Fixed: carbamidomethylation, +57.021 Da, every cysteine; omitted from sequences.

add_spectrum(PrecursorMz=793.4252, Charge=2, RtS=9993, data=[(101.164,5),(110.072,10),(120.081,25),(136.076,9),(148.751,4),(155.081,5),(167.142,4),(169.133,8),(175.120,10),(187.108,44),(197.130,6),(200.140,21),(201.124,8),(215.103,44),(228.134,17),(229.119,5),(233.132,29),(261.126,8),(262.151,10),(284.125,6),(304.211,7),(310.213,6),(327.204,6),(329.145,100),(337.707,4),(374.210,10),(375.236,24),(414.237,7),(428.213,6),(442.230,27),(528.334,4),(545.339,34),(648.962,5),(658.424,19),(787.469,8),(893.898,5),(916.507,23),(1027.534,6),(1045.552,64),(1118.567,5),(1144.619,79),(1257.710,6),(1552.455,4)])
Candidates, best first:
* DVNIVEEELGIISR	very high, 99%
Modifications: none; Theoretical neutral mass: 1584.8359 Da; Precursor mass error: -0.0 ppm; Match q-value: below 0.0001; Protein match: Kinesin-like protein KIF21A (KIF21A, Q7Z4S6); Position in protein: 103-116; Taxon: Homo sapiens; Measured neutral mass: 1584.836 Da; Peptide ends: one end was not made by the enzyme; Stretches of unproven order: D1-V2, G10-I11
What each peak is: 175.120 (y1+) | 187.108 (a2+) | 200.140 (internal NI-CO) | 201.124 (internal IS) | 215.103 (b2+) | 228.134 (internal NI) | 229.119 (internal VE) | 262.151 (y2+) | 327.204 (internal VNI) | 329.145 (b3+) | 375.236 (y3+) | 414.237 (a4+) | 442.230 (b4+) | 545.339 (y5+) | 658.424 (y6+) | 787.469 (y7+) | 916.507 (y8+) | 1027.534 (y9-H2O+) | 1045.552 (y9+) | 1144.619 (y10+) | 1257.710 (y11+)

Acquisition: This one is from Homo sapiens. Label-free quantitative proteomics of microvessels isolated from human brain samples to measure drug-metabolizing enzymes, transporters and other proteins for use in physiologically based pharmacokinetic models. The samples are individual donor brains. Sample conditions: material: brain microvessels; extract: tryptic peptides (FASP). Protease: trypsin. Spectra were acquired by HCD fragmentation; the instrument was Q Exactive HF.